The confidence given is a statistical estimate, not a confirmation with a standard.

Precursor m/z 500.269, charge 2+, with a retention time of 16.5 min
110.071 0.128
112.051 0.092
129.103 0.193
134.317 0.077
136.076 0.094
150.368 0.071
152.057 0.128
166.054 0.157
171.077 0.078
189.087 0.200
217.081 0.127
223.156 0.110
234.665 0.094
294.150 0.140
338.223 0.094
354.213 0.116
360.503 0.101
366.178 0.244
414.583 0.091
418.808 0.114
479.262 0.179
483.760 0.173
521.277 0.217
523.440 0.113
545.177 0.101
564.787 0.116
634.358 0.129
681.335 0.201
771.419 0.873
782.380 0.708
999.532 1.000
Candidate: VEHLVQKM(ox) (prob. 99%)
Calculated monoisotopic mass: 998.5219 Da; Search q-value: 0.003; Source protein: ATP-dependent 6-phosphofructokinase, muscle type (PFKM, P08237); Position in protein: 609-616; Organism: Homo sapiens; Neutral mass: 998.523 Da
Assigned peaks: 110.07: imm H; 166.05: y1; 294.15: y2; 366.18: b3; 479.26: b4; 521.28: y4; 634.36: y5; 771.42: y6; 999.53: p

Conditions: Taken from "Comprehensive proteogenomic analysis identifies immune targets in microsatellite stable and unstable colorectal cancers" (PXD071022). organism=Homo sapiens. The sample: material: primary tumor tissue (large intestine); clinical group: colorectal adenocarcinoma; extract: HLA class I peptides (W6/32 immunoprecipitation). No digest: the peptides were measured without adding a protease. Recorded on Orbitrap Ascend.